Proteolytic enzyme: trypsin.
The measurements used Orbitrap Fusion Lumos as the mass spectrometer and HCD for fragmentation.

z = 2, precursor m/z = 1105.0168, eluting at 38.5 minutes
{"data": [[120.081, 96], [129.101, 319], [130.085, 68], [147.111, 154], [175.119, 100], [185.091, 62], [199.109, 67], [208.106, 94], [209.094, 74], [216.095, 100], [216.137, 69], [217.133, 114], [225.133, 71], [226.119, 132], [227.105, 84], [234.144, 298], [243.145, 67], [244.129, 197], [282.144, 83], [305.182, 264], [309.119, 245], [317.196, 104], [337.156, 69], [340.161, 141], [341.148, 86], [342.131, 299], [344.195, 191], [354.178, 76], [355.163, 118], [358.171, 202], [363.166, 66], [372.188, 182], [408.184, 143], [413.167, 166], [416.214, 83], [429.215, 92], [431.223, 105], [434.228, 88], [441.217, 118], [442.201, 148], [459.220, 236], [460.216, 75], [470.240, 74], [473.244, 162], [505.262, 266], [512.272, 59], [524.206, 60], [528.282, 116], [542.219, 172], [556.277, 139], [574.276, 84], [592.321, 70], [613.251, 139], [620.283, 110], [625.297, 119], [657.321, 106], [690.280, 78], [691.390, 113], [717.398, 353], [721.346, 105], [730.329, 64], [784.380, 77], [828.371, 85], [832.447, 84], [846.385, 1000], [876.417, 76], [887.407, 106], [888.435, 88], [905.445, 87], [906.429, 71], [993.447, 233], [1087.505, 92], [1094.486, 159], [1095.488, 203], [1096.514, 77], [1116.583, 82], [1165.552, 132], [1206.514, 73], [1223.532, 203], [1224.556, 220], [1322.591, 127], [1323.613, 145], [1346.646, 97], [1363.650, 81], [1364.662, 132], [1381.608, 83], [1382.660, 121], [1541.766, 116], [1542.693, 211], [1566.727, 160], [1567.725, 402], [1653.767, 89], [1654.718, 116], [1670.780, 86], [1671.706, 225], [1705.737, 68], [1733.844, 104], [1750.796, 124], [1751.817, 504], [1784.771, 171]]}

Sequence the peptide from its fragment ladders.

Precursor at m/z 1105.0168 and 2+, hence neutral mass 2208.019 Da.

Reading the y ions from the C-terminus, with water plus a proton (19.018) as the start:
y1 147.111: +128.093 = K
y2 234.144: +87.033 = S
y3 305.182: +71.038 = A
y4 434.228: +129.046 = E
y5 505.262: +71.034 = A
y6 620.283: +115.021 = D
y8 846.385: +226.102 = a gap that may be E + P (this step gives no order)
y9 993.447: +147.062 = F
y10 1094.486: +101.039 = T
y11 1223.532: +129.046 = E
y12 1322.591: +99.059 = V
y14 1566.727: +244.136 = a gap that may be F + P, or L/I + M (this step gives no order)
y15 1653.767: +87.040 = S
The last y ion falls 555.26 short of MH+, which corresponds to a gap of unknown composition

With a proton (1.007) as the starting point, the b ladder from the N-terminus reads:
b2 244.129: +243.122 = a gap that may be D + K, or R + S (this step gives no order)
b3 358.171: +114.042 = N
b4 459.220: +101.049 = T
b5 556.277: +97.057 = P
b ion 1363.650: +807.373 = a gap of unknown composition

These steps get as far as [gap 243.122]NTPS[gap 244.136]VETF[gap 226.102]DAEASK, leaving the gaps open.

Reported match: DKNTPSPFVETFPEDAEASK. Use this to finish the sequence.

243.122 = DK (calculated 243.122)
244.136 = PF (calculated 244.121)
226.102 = PE (calculated 226.095)
Calculated mass 2208.022 Da; observed 2208.019 Da.

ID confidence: firm
Peak labels:
m/z 120.081: F immonium
m/z 129.101: y1-H2O+
m/z 130.085: y1-NH3+
m/z 147.111: y1+
m/z 216.137: a2+
m/z 226.119: b2-H2O+
m/z 227.105: b2-NH3+
m/z 234.144: y2+
m/z 244.129: b2+
m/z 282.144: int(PSP)
m/z 305.182: y3+
m/z 340.161: b3-H2O+
m/z 341.148: b3-NH3+
m/z 342.131: int(PED)
m/z 344.195: int(KNT)
m/z 358.171: b3+
m/z 413.167: int(PEDA)
m/z 416.214: y4-H2O+
m/z 429.215: int(PSPF)
m/z 431.223: a4+
m/z 434.228: y4+
m/z 441.217: b4-H2O+
m/z 442.201: b4-NH3+
m/z 459.220: b4+
m/z 505.262: y5+
m/z 528.282: int(PSPFV)
m/z 556.277: b5+
m/z 620.283: y6+
m/z 625.297: b6-H2O+
m/z 657.321: int(PSPFVE)
m/z 828.371: y8-H2O+
m/z 846.385: y8+
m/z 993.447: y9+
m/z 1094.486: y10+
m/z 1095.488: y10+ isotope
m/z 1096.514: precursor-NH3++
m/z 1206.514: y11-NH3+
m/z 1223.532: y11+
m/z 1322.591: y12+
m/z 1346.646: b12-NH3+
m/z 1363.650: b12+
m/z 1364.662: b12+ isotope
m/z 1566.727: y14+
m/z 1653.767: y15+
m/z 1750.796: y16+